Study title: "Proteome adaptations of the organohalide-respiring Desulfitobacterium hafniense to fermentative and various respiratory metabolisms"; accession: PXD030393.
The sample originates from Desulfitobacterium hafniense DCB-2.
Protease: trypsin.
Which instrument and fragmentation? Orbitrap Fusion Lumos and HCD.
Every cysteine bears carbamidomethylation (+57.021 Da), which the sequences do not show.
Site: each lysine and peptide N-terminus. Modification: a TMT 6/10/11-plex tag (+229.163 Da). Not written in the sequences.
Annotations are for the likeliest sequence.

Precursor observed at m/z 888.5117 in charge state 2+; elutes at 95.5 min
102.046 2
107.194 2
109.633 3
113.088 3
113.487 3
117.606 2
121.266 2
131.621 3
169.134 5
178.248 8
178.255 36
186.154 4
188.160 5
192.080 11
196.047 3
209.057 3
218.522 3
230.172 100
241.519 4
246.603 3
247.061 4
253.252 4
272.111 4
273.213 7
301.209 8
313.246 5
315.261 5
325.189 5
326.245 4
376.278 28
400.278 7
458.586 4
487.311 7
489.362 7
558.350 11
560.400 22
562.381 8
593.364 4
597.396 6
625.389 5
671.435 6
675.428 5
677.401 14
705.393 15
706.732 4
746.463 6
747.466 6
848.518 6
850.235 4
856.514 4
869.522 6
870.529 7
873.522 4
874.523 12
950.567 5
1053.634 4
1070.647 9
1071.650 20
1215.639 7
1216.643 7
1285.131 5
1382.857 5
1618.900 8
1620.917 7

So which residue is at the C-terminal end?
That is lysine (K).

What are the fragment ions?
- y1 +K, 376.278
- y3 +SV, 562.381
- y4 +D, 677.401
- b1 +A, 301.209
- b2 +V, 400.278
- b3 +S, 487.311
- b4 +A, 558.350
- b5 +L, 671.435
- b7 +AN, 856.514
- a1, 273.213
- cleaved tag, 230.172

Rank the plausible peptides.
AVSALANGWDSVK
Match confidence: very strong, 99%